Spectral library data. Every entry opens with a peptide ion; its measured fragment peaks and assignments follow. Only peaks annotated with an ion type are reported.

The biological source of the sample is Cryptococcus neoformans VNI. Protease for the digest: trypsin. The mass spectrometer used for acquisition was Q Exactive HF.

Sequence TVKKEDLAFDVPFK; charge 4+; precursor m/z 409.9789
86.097/100% <L/I immonium>;
72.081/73% <V immonium>;
391.233/26% <y3>;
173.128/22% <a2>;
120.081/16% <F immonium>;
70.066/14% <P immonium>;
129.102/11% <y1-18>;
147.113/11% <y1>;
574.302/10% <b10^2>;
217.133/10% <internal PF-28>;
294.181/10% <y2>;
201.123/9% <b2>;
196.121/8% <y3^2>;
84.081/6% <K-17 immonium>;
88.040/6% <D immonium>;
245.128/5% <internal PF>;
157.133/4% <internal LA-28>;
185.128/4% <internal LA>;
130.086/3% <y1-17>;
191.118/2% <internal AF-28>;
74.061/2% <y1^2>;
276.170/2% <y2-18>;
263.102/2% <internal FD>;
229.118/1% <internal DL>;
219.113/1% <internal AF>;
443.256/1% <b8^2>;
516.792/1% <b9^2>;
102.055/1% <E immonium>
ID confidence: confident, 99%

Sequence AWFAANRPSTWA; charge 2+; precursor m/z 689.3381
258.123/100% <b2>;
159.092/39% <W immonium>;
230.129/29% <a2>;
405.191/25% <b3>;
120.081/19% <F immonium>;
276.134/13% <y2>;
70.066/12% <P immonium>;
288.134/10% <internal TW>;
476.228/9% <b4>;
561.266/8% <y5>;
219.113/6% <internal FA>;
831.412/4% <y7>;
191.118/3% <internal FA-28>;
902.444/3% <y8>;
717.367/3% <y6>;
817.407/3% <b7>;
547.267/2% <b5>
ID confidence: confident, 99%

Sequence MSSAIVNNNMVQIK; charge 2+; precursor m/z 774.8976
377.148/100% <b4>;
359.138/84% <b4-18>;
147.113/79% <y1>;
388.255/68% <y3>;
490.233/61% <b5>;
260.197/54% <y2>;
462.237/51% <a5>;
359.192/49% <internal SSAI>;
104.053/45% <M immonium>;
86.097/43% <L/I immonium>;
288.101/35% <b3-18>;
219.080/31% <b2>;
272.159/25% <internal SAI>;
487.323/25% <y4>;
472.222/22% <b5-18>;
371.228/20% <y3-17>;
130.086/18% <y1-17>;
589.300/16% <b6>;
191.085/16% <a2>;
306.111/15% <b3>;
246.108/15% <internal SSA>;
60.045/14% <S immonium>;
571.290/13% <b6-18>;
129.102/12% <y1-18>;
349.154/12% <a4>;
370.245/12% <y3-18>;
618.366/11% <y5>;
732.407/11% <y6>;
846.453/11% <y7>;
960.496/10% <y8>;
228.098/9% <internal SSA-18>;
561.309/8% <a6>;
72.081/7% <V immonium>;
1059.565/7% <y9>;
84.081/6% <K-17 immonium>;
254.151/6% <internal SAI-18>;
159.076/6% <internal SA>;
185.128/4% <internal AI>;
213.159/4% <internal IV>
ID confidence: confident, 99%

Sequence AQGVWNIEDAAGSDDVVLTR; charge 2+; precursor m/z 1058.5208
389.250/100% <y3>;
356.193/97% <b4>;
328.197/82% <a4>;
200.103/77% <b2>;
175.119/64% <y1>;
488.318/58% <y4>;
276.167/58% <y2>;
257.124/56% <b3>;
639.289/48% <b6-17>;
542.272/42% <b5>;
769.398/36% <b7>;
702.411/30% <y6>;
587.390/26% <y5>;
301.130/23% <internal WN>;
961.487/21% <y9>;
86.097/21% <L/I immonium>
ID confidence: confident, 99%